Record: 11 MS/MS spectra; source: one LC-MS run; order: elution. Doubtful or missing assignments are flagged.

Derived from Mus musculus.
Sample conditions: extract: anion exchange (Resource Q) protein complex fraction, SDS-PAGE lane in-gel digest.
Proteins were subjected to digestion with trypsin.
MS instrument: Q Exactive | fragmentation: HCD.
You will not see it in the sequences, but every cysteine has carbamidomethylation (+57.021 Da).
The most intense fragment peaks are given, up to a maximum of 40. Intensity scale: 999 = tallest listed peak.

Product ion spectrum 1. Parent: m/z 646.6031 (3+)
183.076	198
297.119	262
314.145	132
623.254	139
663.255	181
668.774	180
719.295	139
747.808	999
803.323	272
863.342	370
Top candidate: EANQGTEDTKAEDDEER as its M+1 isotope
Certainty: leaning, 75%
Runners-up: EAN(+0.98)QGTEDTKAEDDEER, doubtful, 10%; EANQ(+0.98)GTEDTKAEDDEER, doubtful, 5%
The 1 Da shift has two readings: isotope or deamidation.
Measured neutral mass: 1936.787 Da (M+1 peak)
Annotation for the leading candidate: 183.076 (b2-H2O), 297.119 (b3-H2O), 314.145 (int(ANQ)), 663.255 (y5), 668.774 (y11 2+), 719.295 (y12 2+), 747.808 (y13 2+), 803.323 (y14-NH3 2+), 863.342 (y7)

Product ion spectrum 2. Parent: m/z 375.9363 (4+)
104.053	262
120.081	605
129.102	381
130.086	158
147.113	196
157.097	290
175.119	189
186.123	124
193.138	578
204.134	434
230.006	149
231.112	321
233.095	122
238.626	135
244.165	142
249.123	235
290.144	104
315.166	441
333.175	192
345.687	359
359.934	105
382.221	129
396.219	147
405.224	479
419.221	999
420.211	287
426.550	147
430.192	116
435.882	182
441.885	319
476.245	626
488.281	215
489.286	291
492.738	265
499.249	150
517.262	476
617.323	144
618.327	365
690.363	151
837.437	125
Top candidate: (+27.99)-LSHRPAFM(+15.99)PSEGK
Certainty: tentative, 60%
Runners-up: LS(+27.99)HRPAFM(+15.99)PSEGK, doubtful, 25%; something else, doubtful, 15%
The site of the modification is ambiguous.
Measured neutral mass: 1499.716 Da
Annotation for the leading candidate: 104.053 (M immonium), 120.081 (F immonium), 129.102 (y1-H2O), 130.086 (y1-NH3), 147.113 (y1), 186.123 (y2-H2O), 204.134 (y2), 315.166 (y3-H2O), 333.175 (y3), 345.687 (b6 2+), 359.934 (precursor-CH4SO 4+), 419.221 (b7 2+), 420.211 (y4), 492.738 (b8 2+), 499.249 (y5-H2O), 517.262 (y5), 690.363 (b6), 837.437 (b7)

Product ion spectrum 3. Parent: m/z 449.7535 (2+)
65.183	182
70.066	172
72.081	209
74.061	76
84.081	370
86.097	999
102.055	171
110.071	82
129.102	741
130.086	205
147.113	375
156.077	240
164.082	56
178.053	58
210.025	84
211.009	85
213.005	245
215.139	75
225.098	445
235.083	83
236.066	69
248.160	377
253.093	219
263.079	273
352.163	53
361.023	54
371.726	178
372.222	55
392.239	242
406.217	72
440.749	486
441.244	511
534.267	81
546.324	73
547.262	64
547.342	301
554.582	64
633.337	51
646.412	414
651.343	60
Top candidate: N(+0.98)HVSLVTK
Certainty: confident, 99%
Modifications: deamidation on N1 | Chemical formula: C39H67N11O13 | Bonds covered: 5 of 7 | Measured neutral mass: 897.492 Da
Annotation: 72.081 (V immonium), 74.061 (T immonium), 84.081 (K-NH3 immonium), 86.097 (L/I immonium), 110.071 (H immonium), 129.102 (y1-H2O), 130.086 (y1-NH3), 147.113 (y1), 225.098 (a2), 235.083 (b2-H2O), 236.066 (b2-NH3), 248.160 (y2), 253.093 (b2), 352.163 (b3), 392.239 (y7 2+), 440.749 (precursor-H2O 2+), 441.244 (precursor-NH3 2+), 534.267 (b5-H2O), 547.342 (y5), 633.337 (b6-H2O), 646.412 (y6), 651.343 (b6)

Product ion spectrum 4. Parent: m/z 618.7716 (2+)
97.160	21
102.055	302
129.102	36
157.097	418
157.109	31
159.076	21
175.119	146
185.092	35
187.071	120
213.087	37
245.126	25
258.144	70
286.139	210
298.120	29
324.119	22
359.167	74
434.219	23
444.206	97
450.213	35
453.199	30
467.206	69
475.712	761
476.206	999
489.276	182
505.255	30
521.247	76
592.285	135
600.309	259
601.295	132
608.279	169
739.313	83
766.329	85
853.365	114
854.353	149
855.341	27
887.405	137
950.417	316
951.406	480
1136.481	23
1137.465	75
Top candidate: VGEPS(+27.99)MSAM(+15.99)QR
Certainty: tentative, 55%
Runners-up: VGEPS(+27.99)M(+15.99)SAMQR, doubtful, 35%
The site of the modification is ambiguous.
Measured neutral mass: 1235.529 Da
Annotation for the leading candidate: 102.055 (E immonium), 129.102 (a2), 157.097 (b2), 157.109 (y1-H2O), 159.076 (int(SA)), 175.119 (y1), 185.092 (int(PS(+27.99)-CO)), 187.071 (int(GE)), 213.087 (int(PS(+27.99))), 258.144 (a3), 286.139 (b3), 444.206 (y8-CH4SO 2+), 450.213 (y3), 467.206 (y8-H2O 2+), 476.206 (y8 2+), 521.247 (y4), 608.279 (y5), 739.313 (y6), 854.353 (y7), 887.405 (y8-CH4SO), 951.406 (y8), 1137.465 (y10)

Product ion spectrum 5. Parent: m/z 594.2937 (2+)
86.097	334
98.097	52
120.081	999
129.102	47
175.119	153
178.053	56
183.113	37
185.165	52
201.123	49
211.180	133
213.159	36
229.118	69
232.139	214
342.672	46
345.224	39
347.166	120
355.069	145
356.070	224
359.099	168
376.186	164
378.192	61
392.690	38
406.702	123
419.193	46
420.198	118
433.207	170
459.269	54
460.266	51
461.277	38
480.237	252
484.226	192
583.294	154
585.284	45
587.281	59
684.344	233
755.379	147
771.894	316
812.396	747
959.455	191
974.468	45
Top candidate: (+27.99)-SLFGATVHDGR
Certainty: leaning, 80%
Runners-up: S(+27.99)LFGATVHDGR, doubtful, 10%
The site of the modification is ambiguous.
Measured neutral mass: 1186.573 Da
Annotation for the leading candidate: 86.097 (L/I immonium), 120.081 (F immonium), 175.119 (y1), 201.123 (a2), 229.118 (b2), 232.139 (y2), 342.672 (y6 2+), 347.166 (y3), 376.186 (b3), 378.192 (y7 2+), 406.702 (y8 2+), 433.207 (b4), 480.237 (y9 2+), 484.226 (y4), 583.294 (y5), 585.284 (precursor-H2O 2+), 587.281 (b6-H2O), 684.344 (y6), 755.379 (y7), 812.396 (y8), 959.455 (y9)

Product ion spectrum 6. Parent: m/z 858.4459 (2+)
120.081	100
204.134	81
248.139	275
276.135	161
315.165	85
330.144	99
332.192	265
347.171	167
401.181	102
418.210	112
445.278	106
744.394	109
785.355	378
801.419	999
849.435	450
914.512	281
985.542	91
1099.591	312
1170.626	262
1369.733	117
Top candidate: QFAAQANAIGPW(+15.99)IQGK
Certainty: leaning, 65%
Runners-up: QFAAQANAIGP(+15.99)WIQGK, doubtful, 5%; something else, doubtful, 30%
The site of the modification is ambiguous.
Measured neutral mass: 1714.877 Da
Annotation for the leading candidate: 120.081 (F immonium), 204.134 (y2), 248.139 (a2), 276.135 (b2), 315.165 (y3-NH3), 330.144 (b3-NH3), 332.192 (y3), 347.171 (b3), 401.181 (b4-NH3), 418.210 (b4), 445.278 (y4), 744.394 (y6), 785.355 (b8-NH3), 801.419 (y7), 849.435 (precursor-H2O 2+), 914.512 (y8), 985.542 (y9), 1099.591 (y10), 1170.626 (y11), 1369.733 (y13)

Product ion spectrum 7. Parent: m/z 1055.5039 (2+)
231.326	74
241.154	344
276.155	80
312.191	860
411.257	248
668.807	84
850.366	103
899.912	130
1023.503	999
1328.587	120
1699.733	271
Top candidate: (+27.99)-VLAVNQENEKLM(+15.99)EEYEK
Certainty: tentative, 40%
Runners-up: something else, tentative, 60%
Measured neutral mass: 2108.993 Da
Annotation: 241.154 (b2), 276.155 (y2), 312.191 (b3), 411.257 (b4), 850.366 (y13 2+), 899.912 (y14 2+), 1023.503 (precursor-CH4SO 2+), 1328.587 (y10), 1699.733 (y13)

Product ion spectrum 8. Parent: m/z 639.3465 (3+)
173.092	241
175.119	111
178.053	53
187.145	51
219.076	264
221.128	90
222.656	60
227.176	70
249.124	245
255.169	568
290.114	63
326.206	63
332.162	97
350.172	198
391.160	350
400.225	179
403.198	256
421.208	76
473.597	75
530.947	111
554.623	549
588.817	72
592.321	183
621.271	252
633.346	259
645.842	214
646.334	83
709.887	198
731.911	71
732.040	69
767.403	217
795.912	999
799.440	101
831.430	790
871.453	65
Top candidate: (+27.99)-ILAGDKNYITPEELRR
Certainty: fairly confident, 85%
Runners-up: something else, doubtful, 15%
Modifications: formylation on the N-terminus | Chemical formula: C84H138N24O27 | Bonds covered: 10 of 15 | Measured neutral mass: 1915.018 Da
Annotation: 175.119 (y1), 222.656 (y3 2+), 227.176 (a2), 255.169 (b2), 326.206 (b3), 400.225 (y6 2+), 530.947 (y13 3+), 554.623 (y14 3+), 588.817 (y9 2+), 592.321 (y15 3+), 633.346 (precursor-H2O 3+), 645.842 (y10 2+), 709.887 (y11 2+), 767.403 (y12 2+), 795.912 (y13 2+), 799.440 (y6), 831.430 (y14 2+), 871.453 (b15 2+)

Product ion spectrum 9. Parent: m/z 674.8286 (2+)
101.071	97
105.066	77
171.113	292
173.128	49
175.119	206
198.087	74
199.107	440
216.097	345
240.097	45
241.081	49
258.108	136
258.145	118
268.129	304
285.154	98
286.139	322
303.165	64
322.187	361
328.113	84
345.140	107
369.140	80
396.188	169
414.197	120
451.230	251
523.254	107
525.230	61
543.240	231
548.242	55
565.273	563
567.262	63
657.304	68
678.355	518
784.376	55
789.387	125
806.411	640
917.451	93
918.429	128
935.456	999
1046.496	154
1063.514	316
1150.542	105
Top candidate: (+27.99)-GLSQEQLNEFR
Certainty: fairly confident, 90%
Modifications: formylation on the N-terminus | Chemical formula: C57H89N17O21 | Bonds covered: 9 of 10 | Measured neutral mass: 1347.643 Da
Annotation: 101.071 (Q immonium), 171.113 (a2), 175.119 (y1), 198.087 (int(SQ-H2O)), 199.107 (b2), 216.097 (int(SQ)), 240.097 (int(QE-H2O)), 258.108 (int(QE)), 258.145 (a3), 268.129 (b3-H2O), 286.139 (b3), 322.187 (y2), 345.140 (int(SQE)), 396.188 (b4-H2O), 414.197 (b4), 451.230 (y3), 523.254 (y8-H2O 2+), 525.230 (b5-H2O), 543.240 (b5), 548.242 (y4-NH3), 565.273 (y4), 567.262 (y9-NH3 2+), 678.355 (y5), 784.376 (b7), 789.387 (y6-NH3), 806.411 (y6), 917.451 (y7-H2O), 918.429 (y7-NH3), 935.456 (y7), 1046.496 (y8-NH3), 1063.514 (y8), 1150.542 (y9)

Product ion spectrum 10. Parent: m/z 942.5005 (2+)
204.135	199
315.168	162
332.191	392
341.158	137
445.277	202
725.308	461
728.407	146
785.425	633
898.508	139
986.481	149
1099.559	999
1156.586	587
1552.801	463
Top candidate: (+27.99)-RQFAAQANAIGPWIQGK
Certainty: doubtful, 30%
Runners-up: something else, leaning, 70%
Measured neutral mass: 1882.986 Da
Annotation: 204.135 (y2), 315.168 (y3-NH3), 332.191 (y3), 341.158 (int(GPW)), 445.277 (y4), 728.407 (y6), 785.425 (y7), 898.508 (y8), 986.481 (b9), 1099.559 (b10), 1156.586 (b11), 1552.801 (b14)

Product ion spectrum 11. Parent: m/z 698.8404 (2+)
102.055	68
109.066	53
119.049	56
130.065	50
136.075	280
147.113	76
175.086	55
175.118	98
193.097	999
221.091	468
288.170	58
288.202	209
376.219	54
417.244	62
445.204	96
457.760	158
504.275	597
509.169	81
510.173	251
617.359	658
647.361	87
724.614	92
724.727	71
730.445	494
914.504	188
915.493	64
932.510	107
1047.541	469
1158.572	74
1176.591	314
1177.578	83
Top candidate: GYEDW(+15.99)LLSEIR
Certainty: fairly confident, 90%
Modifications: oxidation on W5 | Chemical formula: C63H93N15O21 | Bonds covered: 9 of 10 | Measured neutral mass: 1395.666 Da
Annotation: 102.055 (E immonium), 136.075 (Y immonium), 175.118 (y1), 193.097 (a2), 221.091 (b2), 288.202 (y2), 417.244 (y3), 457.760 (y7-H2O 2+), 504.275 (y4), 617.359 (y5), 730.445 (y6), 914.504 (y7-H2O), 915.493 (y7-NH3), 932.510 (y7), 1047.541 (y8), 1158.572 (y9-H2O), 1176.591 (y9)